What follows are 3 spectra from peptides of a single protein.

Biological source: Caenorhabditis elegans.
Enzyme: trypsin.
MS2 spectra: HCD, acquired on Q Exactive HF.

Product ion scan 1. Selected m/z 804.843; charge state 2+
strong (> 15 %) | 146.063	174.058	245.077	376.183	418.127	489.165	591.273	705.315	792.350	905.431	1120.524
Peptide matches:
#1 [Acetyl]-MEDASQLSNSQNDK (confident, 99%)
Fragment assignments: b1+ = 174.058 | int ED = 245.077 | b3+ = 418.127 | y7+ = 792.350 | y8+ = 905.431 | b4+ = 489.165 | y10+ = 1120.524 | a1+ = 146.063 | y6+ = 705.315 | y5+ = 591.273 | y3+ = 376.183

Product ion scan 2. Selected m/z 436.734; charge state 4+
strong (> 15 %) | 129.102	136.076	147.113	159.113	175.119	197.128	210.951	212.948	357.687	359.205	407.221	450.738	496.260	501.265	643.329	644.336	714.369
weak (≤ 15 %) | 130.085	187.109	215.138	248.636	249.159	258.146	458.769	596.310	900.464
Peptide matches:
#1 KKNDSAVTSVAFHPSR (confident, 99%)
Fragment assignments: b2++ = 129.102 | y3+ = 359.205 | y6+ = 714.369 | y7++ = 407.221 | y1+ = 175.119 | b6+ = 644.336 | y4+ = 496.260 | y5+ = 643.329 | y6++ = 357.687 | y9++ = 501.265 | int SV-CO = 159.113 | y8++ = 450.738 | int SAV = 258.146 | y8+ = 900.464 | y4++ = 248.636 | int SV = 187.109

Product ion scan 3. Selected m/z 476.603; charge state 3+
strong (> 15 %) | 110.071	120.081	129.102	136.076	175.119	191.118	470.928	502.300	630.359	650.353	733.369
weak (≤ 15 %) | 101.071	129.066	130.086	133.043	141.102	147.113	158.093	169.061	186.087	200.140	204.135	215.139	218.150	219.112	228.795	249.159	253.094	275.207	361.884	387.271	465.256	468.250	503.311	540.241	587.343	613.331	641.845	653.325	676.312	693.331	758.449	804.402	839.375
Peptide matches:
#1 KGQENLKQDLVR (confident, 99%)
Fragment assignments: y5+ = 630.359 | y11++ = 650.353 | y4+ = 502.300 | parent-NH3+++ = 470.928 | y1+ = 175.119 | y3+ = 387.271 | y6+ = 758.449 | y5-NH3+ = 613.331 | y11-NH3++ = 641.845 | b6-NH3+ = 653.325 | y1-NH3+ = 158.093 | b5-NH3+ = 540.241 | immonium Q = 101.071

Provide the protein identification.
Striatin N-terminal domain-containing protein (cash-1, A0A486WY88).

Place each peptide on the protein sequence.
MEDASQLSNSQNDK (1-14), KGQENLKQDLVR (66-77), KKNDSAVTSVAFHPSR (646-661).

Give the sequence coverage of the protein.
The coverage comes to 42 of 681 residues, or 6%.